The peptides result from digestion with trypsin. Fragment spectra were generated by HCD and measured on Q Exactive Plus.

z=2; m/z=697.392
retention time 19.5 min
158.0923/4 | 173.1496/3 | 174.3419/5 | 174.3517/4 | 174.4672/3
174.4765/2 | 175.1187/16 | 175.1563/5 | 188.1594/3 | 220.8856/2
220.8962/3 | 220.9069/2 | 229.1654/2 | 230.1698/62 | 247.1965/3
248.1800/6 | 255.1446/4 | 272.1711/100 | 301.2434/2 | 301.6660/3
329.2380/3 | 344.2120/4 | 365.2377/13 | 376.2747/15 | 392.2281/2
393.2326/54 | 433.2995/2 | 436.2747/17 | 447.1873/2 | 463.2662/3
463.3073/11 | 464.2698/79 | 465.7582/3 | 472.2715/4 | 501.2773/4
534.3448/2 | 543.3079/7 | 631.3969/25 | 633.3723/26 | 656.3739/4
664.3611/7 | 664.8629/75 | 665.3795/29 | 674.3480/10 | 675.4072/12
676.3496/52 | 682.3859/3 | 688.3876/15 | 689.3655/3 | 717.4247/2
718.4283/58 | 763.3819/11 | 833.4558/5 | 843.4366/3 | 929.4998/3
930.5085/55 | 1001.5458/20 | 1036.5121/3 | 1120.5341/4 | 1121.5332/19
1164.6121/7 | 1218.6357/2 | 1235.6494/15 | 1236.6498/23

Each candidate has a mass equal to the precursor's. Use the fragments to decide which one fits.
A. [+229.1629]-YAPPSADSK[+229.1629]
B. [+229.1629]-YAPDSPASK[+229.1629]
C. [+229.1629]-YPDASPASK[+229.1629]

Answer: B

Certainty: confident
Explained peaks:
- 230.1698: whole tag
- 365.2377: a1
- 376.2747: y1
- 393.2326: b1
- 436.2747: a2
- 463.3073: y2
- 464.2698: b2
- 465.7582: y7++
- 501.2773: y8++
- 534.3448: y3
- 543.3079: b3-H2O
- 631.3969: y4
- 676.3496: b4
- 688.3876: parent-H2O++
- 718.4283: y5
- 763.3819: b5
- 833.4558: y6
- 930.5085: y7
- 1001.5458: y8